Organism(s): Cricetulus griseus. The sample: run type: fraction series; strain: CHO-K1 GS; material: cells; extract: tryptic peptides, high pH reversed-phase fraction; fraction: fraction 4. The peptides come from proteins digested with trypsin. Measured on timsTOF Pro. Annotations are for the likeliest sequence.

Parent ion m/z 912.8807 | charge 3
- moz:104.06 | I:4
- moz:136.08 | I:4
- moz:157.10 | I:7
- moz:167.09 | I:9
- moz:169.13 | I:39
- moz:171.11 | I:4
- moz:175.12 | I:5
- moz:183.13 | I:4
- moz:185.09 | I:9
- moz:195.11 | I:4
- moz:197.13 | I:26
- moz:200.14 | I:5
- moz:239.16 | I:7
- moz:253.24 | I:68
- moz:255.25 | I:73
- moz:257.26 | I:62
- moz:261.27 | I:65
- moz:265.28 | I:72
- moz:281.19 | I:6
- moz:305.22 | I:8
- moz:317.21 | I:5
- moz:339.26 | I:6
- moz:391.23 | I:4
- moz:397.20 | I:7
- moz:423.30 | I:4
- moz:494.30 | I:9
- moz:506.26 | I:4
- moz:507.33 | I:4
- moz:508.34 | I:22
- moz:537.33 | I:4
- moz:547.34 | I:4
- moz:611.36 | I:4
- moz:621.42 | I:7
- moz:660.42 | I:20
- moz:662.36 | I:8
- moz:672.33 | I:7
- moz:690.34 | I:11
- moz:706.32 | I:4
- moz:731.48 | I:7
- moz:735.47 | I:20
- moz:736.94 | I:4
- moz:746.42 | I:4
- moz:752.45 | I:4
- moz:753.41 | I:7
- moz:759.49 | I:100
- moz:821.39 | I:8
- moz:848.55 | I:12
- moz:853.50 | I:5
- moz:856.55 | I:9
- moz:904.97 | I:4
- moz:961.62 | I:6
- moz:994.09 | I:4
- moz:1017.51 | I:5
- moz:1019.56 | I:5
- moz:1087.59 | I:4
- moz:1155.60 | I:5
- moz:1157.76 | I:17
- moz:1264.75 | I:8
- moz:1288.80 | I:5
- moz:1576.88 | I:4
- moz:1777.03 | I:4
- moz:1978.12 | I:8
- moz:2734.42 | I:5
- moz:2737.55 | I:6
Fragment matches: 508.34 = y2, 621.42 = y3, 735.47 = y4, 848.55 = y5, 961.62 = y6, 1157.76 = y8, 1288.80 = y9, 736.94 = y11(2+), 1978.12 = y16, 547.34 = b2, 660.42 = b3, 759.49 = b4, 856.55 = b5, 1264.75 = b9, 391.23 = int VPPP, 423.30 = int PVIL, 506.26 = int PPPVD, 104.06 = M immonium
Leading candidate: (tmtpro)-LEIVPPPVDPSMPVILNIGK(tmtpro), 99%
Calculated monoisotopic mass: 2735.6156 Da
Explained intensity: 29%
Bonds covered: 12 of 19
Neutral mass: 2735.620 Da